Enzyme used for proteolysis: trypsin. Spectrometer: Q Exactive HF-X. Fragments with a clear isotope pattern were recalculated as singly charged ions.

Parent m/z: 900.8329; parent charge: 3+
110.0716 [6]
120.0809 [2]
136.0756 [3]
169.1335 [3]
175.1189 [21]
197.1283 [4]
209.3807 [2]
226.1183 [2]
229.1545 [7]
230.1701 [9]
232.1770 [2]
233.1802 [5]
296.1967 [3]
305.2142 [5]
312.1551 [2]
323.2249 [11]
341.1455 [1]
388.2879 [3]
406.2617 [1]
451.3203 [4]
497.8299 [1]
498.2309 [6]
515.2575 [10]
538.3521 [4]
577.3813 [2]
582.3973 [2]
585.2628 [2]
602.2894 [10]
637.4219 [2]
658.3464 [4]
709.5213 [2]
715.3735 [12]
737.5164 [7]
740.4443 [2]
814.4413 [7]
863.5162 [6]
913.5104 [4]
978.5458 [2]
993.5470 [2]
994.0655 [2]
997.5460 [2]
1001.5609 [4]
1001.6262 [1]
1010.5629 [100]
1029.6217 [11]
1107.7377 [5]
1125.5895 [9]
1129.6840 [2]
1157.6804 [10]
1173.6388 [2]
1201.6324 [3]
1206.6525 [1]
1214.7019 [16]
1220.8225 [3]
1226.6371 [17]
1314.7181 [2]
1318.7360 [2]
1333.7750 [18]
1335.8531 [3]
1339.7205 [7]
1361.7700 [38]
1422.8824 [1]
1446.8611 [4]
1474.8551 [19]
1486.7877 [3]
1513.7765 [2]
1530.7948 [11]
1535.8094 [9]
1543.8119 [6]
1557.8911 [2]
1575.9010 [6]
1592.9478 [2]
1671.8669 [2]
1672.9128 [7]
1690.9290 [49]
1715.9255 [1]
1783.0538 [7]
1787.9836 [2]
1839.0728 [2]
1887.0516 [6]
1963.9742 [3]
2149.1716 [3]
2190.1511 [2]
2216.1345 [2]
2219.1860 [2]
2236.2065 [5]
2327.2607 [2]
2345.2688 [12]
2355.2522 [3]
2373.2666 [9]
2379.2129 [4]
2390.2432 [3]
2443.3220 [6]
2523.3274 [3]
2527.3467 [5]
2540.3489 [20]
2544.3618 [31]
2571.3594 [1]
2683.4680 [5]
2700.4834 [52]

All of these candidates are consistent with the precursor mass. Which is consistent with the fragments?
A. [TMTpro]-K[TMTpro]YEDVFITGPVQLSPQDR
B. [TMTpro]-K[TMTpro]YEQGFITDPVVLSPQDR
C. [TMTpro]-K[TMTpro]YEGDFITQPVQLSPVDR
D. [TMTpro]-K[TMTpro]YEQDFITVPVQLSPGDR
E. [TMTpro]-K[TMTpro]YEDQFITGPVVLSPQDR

Option B, [TMTpro]-K[TMTpro]YEQGFITDPVVLSPQDR. Counting the matched b and y ions gives 9 for A, 24 for B, 12 for C, 7 for D and 15 for E.

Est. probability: 0.99
Peak identities: imm. F 120.0809 | imm. Y 136.0756 | int PV-CO 169.1335 | y1 175.1189 | int PV 197.1283 | int PQ 226.1183 | int PVV 296.1967 | cleaved tag 305.2142 | int DPV 312.1551 | int PQD 341.1455 | y4-NH3 498.2309 | y4 515.2575 | y5-NH3 585.2628 | y5 602.2894 | a1 709.5213 | y6 715.3735 | b1 737.5164 | y7 814.4413 | y8 913.5104 | a3 1001.6262 | y9 1010.5629 | b3 1029.6217 | y10 1125.5895 | a4 1129.6840 | b4 1157.6804 | b5 1214.7019 | y11 1226.6371 | a6 1333.7750 | y12 1339.7205 | b6 1361.7700 | a7 1446.8611 | b7 1474.8551 | y13 1486.7877 | y14 1543.8119 | b8-H2O 1557.8911 | b8 1575.9010 | y15 1671.8669 | b9-H2O 1672.9128 | b9 1690.9290 | b10 1787.9836 | b11 1887.0516 | y17 1963.9742 | parent 2700.4834